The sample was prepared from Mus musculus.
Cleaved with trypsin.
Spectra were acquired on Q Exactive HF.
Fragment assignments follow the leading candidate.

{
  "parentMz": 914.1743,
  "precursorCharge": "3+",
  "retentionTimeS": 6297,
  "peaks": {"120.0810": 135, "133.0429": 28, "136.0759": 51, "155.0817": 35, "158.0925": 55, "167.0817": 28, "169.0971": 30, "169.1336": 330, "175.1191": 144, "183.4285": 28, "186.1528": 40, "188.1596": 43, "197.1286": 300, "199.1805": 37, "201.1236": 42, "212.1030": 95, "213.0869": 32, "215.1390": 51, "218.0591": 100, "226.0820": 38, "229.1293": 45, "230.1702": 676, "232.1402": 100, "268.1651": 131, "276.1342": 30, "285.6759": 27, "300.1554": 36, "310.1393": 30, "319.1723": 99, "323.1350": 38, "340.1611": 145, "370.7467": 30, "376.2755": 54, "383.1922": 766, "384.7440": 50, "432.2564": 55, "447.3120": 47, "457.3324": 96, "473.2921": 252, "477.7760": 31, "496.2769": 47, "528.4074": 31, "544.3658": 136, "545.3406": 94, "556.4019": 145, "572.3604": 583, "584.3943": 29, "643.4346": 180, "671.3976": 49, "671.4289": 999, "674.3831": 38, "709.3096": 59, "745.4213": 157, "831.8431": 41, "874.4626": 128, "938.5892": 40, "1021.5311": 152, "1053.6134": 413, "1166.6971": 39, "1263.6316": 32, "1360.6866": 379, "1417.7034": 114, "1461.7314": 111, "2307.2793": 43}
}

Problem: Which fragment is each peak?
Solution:
ion	m/z
b4	671.4289
internal-PVAD	383.1922
tag ion	230.1702
b3	572.3604
b8	1053.6134
y12	1360.6866
internal-VP-CO	169.1336
internal-VP	197.1286
b2	473.2921
a4	643.4346
y7	745.4213
y9	1021.5311
internal-K[TMT6plex]VV	556.4019
internal-PNQ	340.1611
y1	175.1191
a3	544.3658
F immonium	120.0810
internal-PVA	268.1651
y8	874.4626
y13	1461.7314
y2	232.1402
y3	319.1723
internal-K[TMT6plex]V	457.3324
internal-PN	212.1030
y5	545.3406
y1-NH3	158.0925
y4	432.2564
internal-IT	215.1390
b5 2+	384.7440
internal-PVADI	496.2769
internal-LS	201.1236
b7	938.5892
b9	1166.6971
y6	674.3831
internal-ADI	300.1554
y11	1263.6316
internal-QF	276.1342

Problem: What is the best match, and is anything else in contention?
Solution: DK[TMT6plex]VVPVADIITPNQFEAELLSGR (99%)